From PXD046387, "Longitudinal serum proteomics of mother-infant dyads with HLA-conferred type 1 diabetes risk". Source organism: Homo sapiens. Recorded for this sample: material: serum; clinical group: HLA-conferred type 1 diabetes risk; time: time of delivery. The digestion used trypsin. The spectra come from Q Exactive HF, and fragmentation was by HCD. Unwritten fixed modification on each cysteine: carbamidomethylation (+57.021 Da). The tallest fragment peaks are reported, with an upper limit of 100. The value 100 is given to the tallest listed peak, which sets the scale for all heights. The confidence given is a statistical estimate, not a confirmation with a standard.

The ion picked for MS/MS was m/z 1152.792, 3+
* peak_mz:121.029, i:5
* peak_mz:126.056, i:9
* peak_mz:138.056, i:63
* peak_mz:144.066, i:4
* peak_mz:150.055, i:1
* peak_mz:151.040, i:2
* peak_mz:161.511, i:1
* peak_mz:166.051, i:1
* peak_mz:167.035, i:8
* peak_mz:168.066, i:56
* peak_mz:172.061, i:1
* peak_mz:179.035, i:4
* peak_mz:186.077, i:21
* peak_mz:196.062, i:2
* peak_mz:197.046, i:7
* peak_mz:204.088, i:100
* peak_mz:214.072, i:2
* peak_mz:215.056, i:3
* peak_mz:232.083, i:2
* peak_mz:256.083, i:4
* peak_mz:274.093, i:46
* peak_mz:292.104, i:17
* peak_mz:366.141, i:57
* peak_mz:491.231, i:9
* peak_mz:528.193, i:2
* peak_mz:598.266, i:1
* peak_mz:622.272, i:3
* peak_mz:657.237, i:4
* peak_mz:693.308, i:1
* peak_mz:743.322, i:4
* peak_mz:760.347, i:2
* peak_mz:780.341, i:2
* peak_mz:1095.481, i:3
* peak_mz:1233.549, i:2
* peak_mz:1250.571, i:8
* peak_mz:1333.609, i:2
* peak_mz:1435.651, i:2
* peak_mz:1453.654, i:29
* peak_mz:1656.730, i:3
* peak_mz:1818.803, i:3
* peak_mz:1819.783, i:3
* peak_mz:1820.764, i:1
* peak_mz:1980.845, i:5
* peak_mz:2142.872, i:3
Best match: LGN[Glycan:HexNAc4Hex5NeuAc2]WSAMPSCK via the M+1 peak
Match confidence: very likely
Also possible: none
Mods: an N-glycan of composition HexNAc4Hex5NeuAc2 on N3; Elemental formula: C137H219N21O77S2; Bonds covered: 4 of 10; Protein: Beta-2-glycoprotein 1 (APOH, P02749); Protein positions: 251-261; Protein's organism: Homo sapiens; Order not shown by the fragments: L1-W4, P8-K11
Peak labels:
m/z 204.088: ox HexNAc
m/z 138.056: ox HexNAc fragment
m/z 366.141: ox HexHexNAc
m/z 168.066: ox HexNAc-2H2O
m/z 274.093: ox NeuAc-H2O
m/z 1453.654: Y1
m/z 186.077: ox HexNAc-H2O
m/z 292.104: ox NeuAc
m/z 491.231: y4
m/z 1250.571: Y0
m/z 1980.845: Y4
m/z 657.237: ox HexHexNAcNeuAc
m/z 743.322: b7-NH3
m/z 144.066: ox HexNAc fragment
m/z 1656.730: Y2
m/z 622.272: y5
m/z 780.341: y7
m/z 528.193: ox Hex2HexNAc
m/z 760.347: b7
m/z 693.308: y6